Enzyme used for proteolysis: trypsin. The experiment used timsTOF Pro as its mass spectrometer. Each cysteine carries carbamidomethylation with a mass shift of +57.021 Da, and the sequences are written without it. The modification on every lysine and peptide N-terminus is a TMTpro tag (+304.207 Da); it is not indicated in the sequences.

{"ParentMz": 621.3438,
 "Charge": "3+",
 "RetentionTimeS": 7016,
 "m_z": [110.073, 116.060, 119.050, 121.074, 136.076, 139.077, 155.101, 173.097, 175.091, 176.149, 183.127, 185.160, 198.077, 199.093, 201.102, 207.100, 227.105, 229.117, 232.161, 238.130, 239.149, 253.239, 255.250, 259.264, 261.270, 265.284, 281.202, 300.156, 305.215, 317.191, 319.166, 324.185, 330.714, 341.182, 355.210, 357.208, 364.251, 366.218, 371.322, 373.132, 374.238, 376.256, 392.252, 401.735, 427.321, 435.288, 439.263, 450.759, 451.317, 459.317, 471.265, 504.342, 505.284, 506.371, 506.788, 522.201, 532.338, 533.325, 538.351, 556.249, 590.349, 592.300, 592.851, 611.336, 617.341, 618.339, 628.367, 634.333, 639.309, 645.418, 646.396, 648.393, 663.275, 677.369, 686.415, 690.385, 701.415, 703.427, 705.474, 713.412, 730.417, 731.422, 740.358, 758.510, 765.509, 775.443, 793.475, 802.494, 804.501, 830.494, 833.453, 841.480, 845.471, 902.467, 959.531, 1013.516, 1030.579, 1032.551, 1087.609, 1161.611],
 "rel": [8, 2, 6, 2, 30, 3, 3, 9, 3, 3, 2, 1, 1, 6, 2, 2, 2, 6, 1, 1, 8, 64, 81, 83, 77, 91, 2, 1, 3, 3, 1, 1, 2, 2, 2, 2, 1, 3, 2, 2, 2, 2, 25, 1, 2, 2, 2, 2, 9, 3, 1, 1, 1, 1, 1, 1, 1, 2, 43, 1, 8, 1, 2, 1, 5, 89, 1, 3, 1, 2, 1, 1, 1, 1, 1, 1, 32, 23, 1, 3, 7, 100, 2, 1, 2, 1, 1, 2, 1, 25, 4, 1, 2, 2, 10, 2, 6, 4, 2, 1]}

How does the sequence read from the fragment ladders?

Precursor at m/z 621.3438 and 3+, hence neutral mass 1861.010 Da.

y series, read from the C-terminus, starting from water plus a proton (19.018):
y1 451.317: +432.299 = K(+304.21)
y2 538.351: +87.034 = S
y3 701.415: +163.064 = Y
y? 1032.551: +331.136 = an open gap
Gap from the last y ion to MH+: 829.47 = an open gap

b-ion series, N-terminus onward, starting at 1.007 (a proton):
b1 392.252: +391.245 = S with the terminal +304.21
b3 618.339: +226.087 = a gap that fits E + P (order open)
b4 731.422: +113.083 = L/I
b5 830.494: +99.072 = V
b6 959.531: +129.037 = E
b7 1030.579: +71.048 = A
b8 1161.611: +131.032 = M
What is left from the last b ion to MH+ less water: 682.40 = an open gap

Sequence with mass gaps: S[226.087 Da]LVEAMYSK. L is written for L/I.

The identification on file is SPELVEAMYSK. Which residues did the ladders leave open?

226.087 Da is PE, whose residues add up to 226.095.
Its calculated mass is 1861.015 Da, and the precursor gives 1861.010.

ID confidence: very high, 99%
Fragment annotation: 136.076 Imm-Y; 300.156 int(VEA); 305.215 intact tag; 364.251 a1+; 392.252 b1+; 451.317 y1+; 538.351 y2+; 590.349 a3+; 618.339 b3+; 701.415 y3+; 703.427 a4+; 713.412 b4-H2O+; 731.422 b4+; 802.494 a5+; 830.494 b5+; 959.531 b6+; 1030.579 b7+; 1032.551 y6+; 1161.611 b8+